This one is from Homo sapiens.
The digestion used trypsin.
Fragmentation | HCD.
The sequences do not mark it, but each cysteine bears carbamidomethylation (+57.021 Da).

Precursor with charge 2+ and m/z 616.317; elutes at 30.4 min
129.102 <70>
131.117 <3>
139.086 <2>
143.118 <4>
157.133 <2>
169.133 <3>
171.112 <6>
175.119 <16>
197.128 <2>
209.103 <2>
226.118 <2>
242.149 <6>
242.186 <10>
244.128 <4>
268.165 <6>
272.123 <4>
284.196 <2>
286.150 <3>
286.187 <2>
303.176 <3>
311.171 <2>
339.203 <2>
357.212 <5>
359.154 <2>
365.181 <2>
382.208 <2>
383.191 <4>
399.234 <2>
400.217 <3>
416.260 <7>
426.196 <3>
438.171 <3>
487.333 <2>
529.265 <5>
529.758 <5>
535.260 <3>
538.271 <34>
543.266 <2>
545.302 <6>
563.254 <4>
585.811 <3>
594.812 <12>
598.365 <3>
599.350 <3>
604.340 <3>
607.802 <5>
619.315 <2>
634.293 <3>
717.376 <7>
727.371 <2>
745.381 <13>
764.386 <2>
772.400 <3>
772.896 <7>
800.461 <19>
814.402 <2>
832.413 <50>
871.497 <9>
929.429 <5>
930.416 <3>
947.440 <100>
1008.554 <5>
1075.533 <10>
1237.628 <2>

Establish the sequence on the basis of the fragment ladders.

Precursor (2+) at m/z 616.317: neutral mass 1230.619 Da.

Starting from water plus a proton (19.018), the y series reads from the C-terminus:
y1 175.119: +156.101 = R
y2 303.176: +128.057 = Q
y3 416.260: +113.084 = L/I
y4 545.302: +129.042 = E
y6 745.381: +200.079 = tentatively A + E, order unknown
y7 832.413: +87.032 = S
y8 947.440: +115.027 = D
y9 1075.533: +128.093 = K
Mass difference, last y ion to MH+: 156.09 = tentatively R, or G + V, order unknown

What the steps support is (156.09 Da)KDS(200.079 Da)ELQR; they leave the rest open. Each L may be isoleucine.

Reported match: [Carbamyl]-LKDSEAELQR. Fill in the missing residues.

- [Carbamyl]-L: calculated 156.090, observed 156.09
- EA: calculated 200.080, observed 200.079
Peptide mass: 1230.620 Da (calculated).

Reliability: 0.99
Interpreted peaks: y1 175.12 | y2 303.18 | y3 416.26 | y4 545.30 | y6 745.38 | y7 832.41 | y8 947.44 | y9 1075.53 | y9++ 538.27 | b3 400.22 | b9++ 529.27 | y2-NH3 286.15 | y3-NH3 399.23 | y6-H2O 727.37 | y7-H2O 814.40 | y8-H2O 929.43 | y8-NH3 930.42 | y9-NH3++ 529.76 | b2-NH3 268.17 | b3-H2O 382.21 | b3-NH3 383.19 | a1 129.10 | precursor-NH3++ 607.80 | int(LQ) 242.15 | int(KD) 244.13